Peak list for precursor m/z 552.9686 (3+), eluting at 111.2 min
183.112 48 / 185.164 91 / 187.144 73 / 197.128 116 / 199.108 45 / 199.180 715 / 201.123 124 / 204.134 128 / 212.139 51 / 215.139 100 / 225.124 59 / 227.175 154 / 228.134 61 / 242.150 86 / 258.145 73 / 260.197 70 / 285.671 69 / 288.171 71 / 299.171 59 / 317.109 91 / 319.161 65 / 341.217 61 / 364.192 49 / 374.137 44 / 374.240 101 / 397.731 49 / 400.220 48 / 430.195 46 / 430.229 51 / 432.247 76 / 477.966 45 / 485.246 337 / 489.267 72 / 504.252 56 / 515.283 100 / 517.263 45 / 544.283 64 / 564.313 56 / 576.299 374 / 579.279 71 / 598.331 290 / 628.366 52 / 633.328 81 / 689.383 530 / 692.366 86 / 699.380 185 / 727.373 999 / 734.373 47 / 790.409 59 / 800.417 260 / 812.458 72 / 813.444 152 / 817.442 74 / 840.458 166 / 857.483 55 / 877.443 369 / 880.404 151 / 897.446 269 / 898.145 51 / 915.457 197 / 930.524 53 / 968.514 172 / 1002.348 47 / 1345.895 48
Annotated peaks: 183.112 -> int LS-H2O | 201.123 -> int LS | 228.134 -> int NL | 242.150 -> int LQ | 260.197 -> y(2) | 317.109 -> int SDN | 364.192 -> b(6)^2 | 374.240 -> y(3) | 400.220 -> y(7)-H2O^2 | 430.195 -> int LSDN | 485.246 -> b(4) | 489.267 -> y(4) | 576.299 -> y(5) | 598.331 -> b(5) | 633.328 -> b(11)-H2O^2 | 689.383 -> y(6) | 692.366 -> y(12)-H2O^2 | 699.380 -> a(6) | 727.373 -> b(6) | 800.417 -> y(7)-NH3 | 812.458 -> a(7) | 817.442 -> y(7) | 840.458 -> b(7) | 930.524 -> y(8) | 968.514 -> b(8)
Call: VRNDLELQLSDNLK - 99%
Modified residues: none
Formula: C70H121N21O25
Calculated monoisotopic mass: 1655.8842 Da
Backbone bonds with an ion: 9 of 13
Observed mass: 1655.884 Da

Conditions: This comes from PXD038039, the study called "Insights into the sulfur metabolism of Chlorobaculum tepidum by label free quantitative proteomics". The sample material stems from Chlorobaculum tepidum TLS. Experimental condition: material: whole cell lysate; time: 20 hours post incubation. enzyme=trypsin. Fragmented using HCD.